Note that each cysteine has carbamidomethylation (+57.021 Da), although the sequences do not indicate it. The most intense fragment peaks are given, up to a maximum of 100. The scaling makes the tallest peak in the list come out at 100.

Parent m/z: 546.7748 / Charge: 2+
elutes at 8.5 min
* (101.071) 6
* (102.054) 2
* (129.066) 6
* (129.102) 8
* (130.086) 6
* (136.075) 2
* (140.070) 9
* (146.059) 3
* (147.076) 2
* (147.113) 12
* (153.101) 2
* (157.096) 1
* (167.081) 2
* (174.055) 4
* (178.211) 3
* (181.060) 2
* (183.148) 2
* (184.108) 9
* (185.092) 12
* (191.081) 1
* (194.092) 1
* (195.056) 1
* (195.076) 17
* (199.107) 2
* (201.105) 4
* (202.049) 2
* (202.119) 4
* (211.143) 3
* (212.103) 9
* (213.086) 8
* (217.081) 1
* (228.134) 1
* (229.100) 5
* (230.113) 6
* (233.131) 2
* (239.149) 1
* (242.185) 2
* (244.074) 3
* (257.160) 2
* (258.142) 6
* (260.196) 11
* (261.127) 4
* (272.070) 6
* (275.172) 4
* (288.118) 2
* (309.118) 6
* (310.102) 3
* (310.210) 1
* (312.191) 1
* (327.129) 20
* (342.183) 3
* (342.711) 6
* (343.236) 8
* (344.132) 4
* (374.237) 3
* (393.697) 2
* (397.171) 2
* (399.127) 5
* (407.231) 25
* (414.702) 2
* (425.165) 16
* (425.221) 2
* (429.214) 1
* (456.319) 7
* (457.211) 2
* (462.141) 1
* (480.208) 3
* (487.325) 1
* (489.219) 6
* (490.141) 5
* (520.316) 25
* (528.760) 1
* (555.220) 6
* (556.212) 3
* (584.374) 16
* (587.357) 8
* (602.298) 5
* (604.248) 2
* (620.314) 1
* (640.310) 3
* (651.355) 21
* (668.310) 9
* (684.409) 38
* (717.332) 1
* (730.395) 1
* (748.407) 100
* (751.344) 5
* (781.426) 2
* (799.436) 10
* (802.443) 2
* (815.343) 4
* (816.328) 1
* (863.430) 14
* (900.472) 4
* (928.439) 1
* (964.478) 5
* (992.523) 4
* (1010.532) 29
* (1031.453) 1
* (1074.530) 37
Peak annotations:
| m/z | ion |
|---|---|
| 101.071 | a1 |
| 129.102 | y1-18 |
| 130.086 | y1-17 |
| 147.113 | y1 |
| 201.105 | int. PM-28 |
| 202.119 | a2 |
| 212.103 | b2-18 |
| 213.086 | b2-17 |
| 217.081 | int. TD |
| 229.100 | int. PM |
| 230.113 | b2 |
| 233.131 | int. IM[Oxidation]-28 |
| 242.185 | y2-18 |
| 260.196 | y2 |
| 261.127 | int. IM[Oxidation] |
| 327.129 | b3-18 |
| 342.183 | int. PMI |
| 343.236 | y3-64 |
| 407.231 | y3 |
| 425.165 | b4-17 |
| 456.319 | y4-64 |
| 457.211 | int. DPMI |
| 489.219 | int. PMIM[Oxidation] |
| 520.316 | y4 |
| 555.220 | b5-18 |
| 587.357 | y5-64 |
| 602.298 | int. PMIM[Oxidation]L |
| 651.355 | y5 |
| 668.310 | b6-18 |
| 684.409 | y6-64 |
| 748.407 | y6 |
| 799.436 | y7-64 |
| 815.343 | b7-18 |
| 816.328 | b7-17 |
| 863.430 | y7 |
| 964.478 | y8 |
Interpretation: QTDPMIM[Oxidation]LK
Reliability: 99%
Mods: oxidation on M7
Calculated mass: 1091.5355 Da
Explained intensity: 60%
Bonds covered: 8 of 8
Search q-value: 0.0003
Stretches of unproven order: none

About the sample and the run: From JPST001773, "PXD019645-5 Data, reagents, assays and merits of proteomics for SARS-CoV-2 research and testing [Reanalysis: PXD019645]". Protease used: trypsin. Note that the instrument was Orbitrap Fusion Lumos.